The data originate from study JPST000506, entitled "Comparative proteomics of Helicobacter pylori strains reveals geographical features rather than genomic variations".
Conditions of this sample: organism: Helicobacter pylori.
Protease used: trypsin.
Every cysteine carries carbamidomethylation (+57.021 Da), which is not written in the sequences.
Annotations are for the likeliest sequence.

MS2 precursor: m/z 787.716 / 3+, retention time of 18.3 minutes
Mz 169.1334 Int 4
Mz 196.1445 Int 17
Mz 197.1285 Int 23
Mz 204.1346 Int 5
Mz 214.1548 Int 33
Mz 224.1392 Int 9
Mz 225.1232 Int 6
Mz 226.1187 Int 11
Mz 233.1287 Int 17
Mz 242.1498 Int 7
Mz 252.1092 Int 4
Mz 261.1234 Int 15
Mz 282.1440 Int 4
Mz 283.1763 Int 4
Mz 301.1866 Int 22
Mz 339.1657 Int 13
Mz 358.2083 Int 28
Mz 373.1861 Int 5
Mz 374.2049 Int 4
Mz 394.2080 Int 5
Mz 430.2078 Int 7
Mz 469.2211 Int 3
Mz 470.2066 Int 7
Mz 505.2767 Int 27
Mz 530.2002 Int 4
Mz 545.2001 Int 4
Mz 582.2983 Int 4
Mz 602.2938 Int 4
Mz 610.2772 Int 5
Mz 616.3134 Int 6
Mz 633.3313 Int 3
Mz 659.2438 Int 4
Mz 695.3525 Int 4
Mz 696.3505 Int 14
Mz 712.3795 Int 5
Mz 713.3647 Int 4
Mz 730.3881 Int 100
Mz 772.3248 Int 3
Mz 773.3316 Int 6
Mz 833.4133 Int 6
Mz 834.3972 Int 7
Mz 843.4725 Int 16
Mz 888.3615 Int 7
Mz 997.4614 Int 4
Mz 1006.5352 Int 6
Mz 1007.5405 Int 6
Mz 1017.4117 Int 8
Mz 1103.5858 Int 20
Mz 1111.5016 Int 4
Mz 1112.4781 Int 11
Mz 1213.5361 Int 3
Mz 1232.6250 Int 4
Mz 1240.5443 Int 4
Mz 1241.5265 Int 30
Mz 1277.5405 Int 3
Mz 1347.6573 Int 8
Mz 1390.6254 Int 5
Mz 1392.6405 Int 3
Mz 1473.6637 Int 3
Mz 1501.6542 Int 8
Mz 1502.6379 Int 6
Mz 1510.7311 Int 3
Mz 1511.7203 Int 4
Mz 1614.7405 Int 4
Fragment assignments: {"y2": 204.1346, "y3": 301.1866, "y4": 358.2083, "y5": 505.2767, "y6": 633.3313, "y7": 730.3881, "y8": 843.4725, "y9": 1006.5352, "y10": 1103.5858, "y11": 1232.6250, "y12": 1347.6573, "y13": 1510.7311, "b2": 242.1498, "y3-H2O": 283.1763, "y6-NH3": 616.3134, "y7-NH3": 713.3647, "b2-H2O": 224.1392, "b2-NH3": 225.1232, "b3-NH3": 282.1440, "b4-NH3": 339.1657, "b5-H2O": 469.2211, "b5-NH3": 470.2066, "b7-H2O": 696.3505, "b8-H2O": 833.4133, "b8-NH3": 834.3972, "b9-NH3": 997.4614, "b10-H2O": 1111.5016, "b10-NH3": 1112.4781, "b11-H2O": 1240.5443, "b11-NH3": 1241.5265, "b13-NH3": 1501.6542, "a2": 214.1548, "internal-PQ": 226.1187, "internal-PY-CO": 233.1287, "internal-NH": 252.1092, "internal-PY": 261.1234, "internal-PQF": 373.1861, "internal-PYL": 374.2049, "internal-PQFG": 430.2078, "internal-NHYD": 530.2002, "internal-HYDE": 545.2001, "y9 13C": 1007.5405}
Peptide candidates:
  QLGGMLNHYDEPYLPQFGPGK (confidence 99%)
PTMs: none
Calculated monoisotopic mass: 2360.1260 Da
Matched intensity: 80%
Bond coverage: 13 of 20
Measured neutral mass: 2360.126 Da
Order not fixed by the main ion series: Q1-L2, G3-H8, G20-K21